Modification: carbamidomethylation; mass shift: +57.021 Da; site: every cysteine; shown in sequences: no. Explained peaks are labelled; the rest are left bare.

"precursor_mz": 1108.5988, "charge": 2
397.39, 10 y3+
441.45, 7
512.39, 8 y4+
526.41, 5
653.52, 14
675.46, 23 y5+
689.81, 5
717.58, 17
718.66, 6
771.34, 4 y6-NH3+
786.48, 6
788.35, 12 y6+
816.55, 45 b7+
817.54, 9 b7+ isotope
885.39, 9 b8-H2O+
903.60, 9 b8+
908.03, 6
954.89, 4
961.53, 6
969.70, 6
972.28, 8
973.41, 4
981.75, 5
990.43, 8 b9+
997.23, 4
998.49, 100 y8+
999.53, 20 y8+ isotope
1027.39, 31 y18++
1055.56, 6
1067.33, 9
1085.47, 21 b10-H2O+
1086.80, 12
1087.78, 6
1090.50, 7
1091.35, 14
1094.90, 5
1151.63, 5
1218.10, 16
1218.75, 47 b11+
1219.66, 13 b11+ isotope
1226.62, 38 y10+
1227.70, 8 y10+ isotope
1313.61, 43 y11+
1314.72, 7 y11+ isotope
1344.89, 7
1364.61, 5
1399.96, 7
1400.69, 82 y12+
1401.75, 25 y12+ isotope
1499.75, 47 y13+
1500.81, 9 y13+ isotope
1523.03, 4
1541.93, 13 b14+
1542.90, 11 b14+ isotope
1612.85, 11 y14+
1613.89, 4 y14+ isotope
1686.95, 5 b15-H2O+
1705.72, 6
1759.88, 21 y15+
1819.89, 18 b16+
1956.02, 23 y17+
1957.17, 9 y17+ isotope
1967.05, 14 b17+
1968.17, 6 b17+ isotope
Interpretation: YPPVFLVSSLDPLLYDFPK[Label:13C(6)] (confident, 99%)
Elemental formula: C104[13C]6H160N20O28; Calculated mass: 2215.1912 Da; Precursor error: -3.7 ppm; Backbone bonds with an ion: 14 of 18; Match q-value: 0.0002; Measured neutral mass: 2215.183 Da; Order taken from the database: P3-V4, L10-D11, P12-L13, P18-K19

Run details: In terms of species, the sample is from Mus musculus. Peptides were produced with trypsin as the protease. What were the spectra measured on? LTQ Orbitrap. Low-resolution MS/MS; allow 0.5 m/z on fragment masses.